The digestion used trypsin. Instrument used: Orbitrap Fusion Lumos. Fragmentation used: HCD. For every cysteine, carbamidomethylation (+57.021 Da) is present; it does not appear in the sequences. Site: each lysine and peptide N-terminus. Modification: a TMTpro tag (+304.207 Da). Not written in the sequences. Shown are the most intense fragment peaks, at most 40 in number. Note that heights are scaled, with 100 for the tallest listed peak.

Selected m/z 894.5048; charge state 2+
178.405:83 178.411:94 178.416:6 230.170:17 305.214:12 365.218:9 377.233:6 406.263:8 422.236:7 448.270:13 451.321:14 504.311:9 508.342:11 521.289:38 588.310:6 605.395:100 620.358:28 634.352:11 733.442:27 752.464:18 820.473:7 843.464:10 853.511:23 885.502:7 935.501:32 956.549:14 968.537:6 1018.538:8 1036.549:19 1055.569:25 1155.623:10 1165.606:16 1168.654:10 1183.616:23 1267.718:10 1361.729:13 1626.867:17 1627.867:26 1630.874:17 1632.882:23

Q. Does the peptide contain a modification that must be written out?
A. No, none to report.

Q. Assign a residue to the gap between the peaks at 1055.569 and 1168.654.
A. The match is leucine or isoleucine (L/I): gap 113.085, residue mass 113.084.

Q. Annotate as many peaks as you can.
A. 451.321 = y1, 508.342 = y2, 605.395 = y3, 752.464 = y4, 853.511 = y5, 968.537 = y6, 1055.569 = y7, 1168.654 = y8, 1267.718 = y9, 406.263 = b1, 521.289 = b2, 620.358 = b3, 733.442 = b4, 820.473 = b5, 935.501 = b6, 1036.549 = b7, 1183.616 = b8, 1018.538 = b7-H2O, 1165.606 = b8-H2O, 1155.623 = a8, 885.502 = precursor-H2O++, 305.214 = intact tag

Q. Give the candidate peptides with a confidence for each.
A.
1) TDVISDTFPGK 99%

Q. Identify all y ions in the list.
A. y1, y2, y3, y4, y5, y6, y7, y8 and y9.

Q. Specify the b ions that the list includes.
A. b1, b2, b3, b4, b5, b6, b7 and b8.

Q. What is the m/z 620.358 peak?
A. You are looking at b3 at m/z 620.358, which corresponds to the first 3 residues (TDV), charge 1+.